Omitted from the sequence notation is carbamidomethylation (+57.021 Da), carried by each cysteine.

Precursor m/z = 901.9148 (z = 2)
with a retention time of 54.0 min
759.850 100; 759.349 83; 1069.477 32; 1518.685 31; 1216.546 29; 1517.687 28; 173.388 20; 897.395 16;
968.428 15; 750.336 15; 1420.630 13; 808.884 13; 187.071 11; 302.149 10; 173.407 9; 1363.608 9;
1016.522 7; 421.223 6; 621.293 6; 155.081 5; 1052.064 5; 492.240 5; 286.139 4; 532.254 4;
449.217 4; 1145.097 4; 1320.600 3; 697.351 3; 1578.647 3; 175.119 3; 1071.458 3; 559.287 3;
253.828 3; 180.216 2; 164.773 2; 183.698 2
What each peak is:
y1 +R	175.12
y3 +WM	492.24
y4 +E	621.29
y5 +E	750.34
y6 +F	897.40
y7 +A	968.43
y8 +T	1069.48
y9 +F	1216.55
y10 +F	1363.61
y11 +G	1420.63
y12 +P	1517.69
y12(2+)	759.35
y13(2+) +V	808.88
b2 +GE	187.07
b3 +V	286.14
int. PG	155.08
int. PGF	302.15
int. PGFF	449.22
y12(2+) M+1	759.85
y12 M+1	1518.69
Top candidate: GEVPGFFTAFEEWMR, probability 0.99
Matched intensity: 84% | Bond coverage: 12 of 14 | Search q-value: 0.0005 | Protein match: L-lactate dehydrogenase [cytochrome] (lldD, A0A0D8FUI1) | Protein positions: 219-233 | Taxon: Ferrimicrobium acidiphilum | Stretches of unproven order: G1-E2, W13-M14

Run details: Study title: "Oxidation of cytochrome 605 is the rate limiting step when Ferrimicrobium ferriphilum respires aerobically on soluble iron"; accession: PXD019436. Source organism: Ferrimicrobium acidiphilum DSM 19497. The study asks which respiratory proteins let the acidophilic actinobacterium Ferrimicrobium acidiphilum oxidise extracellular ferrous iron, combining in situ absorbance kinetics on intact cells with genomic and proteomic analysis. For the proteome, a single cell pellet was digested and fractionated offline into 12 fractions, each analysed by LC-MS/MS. Recorded for this sample: run type: fraction series; strain: DSM 19497; material: cells; fraction: basic reverse phase fraction 03. The peptides result from digestion with trypsin. MS/MS on Orbitrap Fusion, fragmentation by HCD.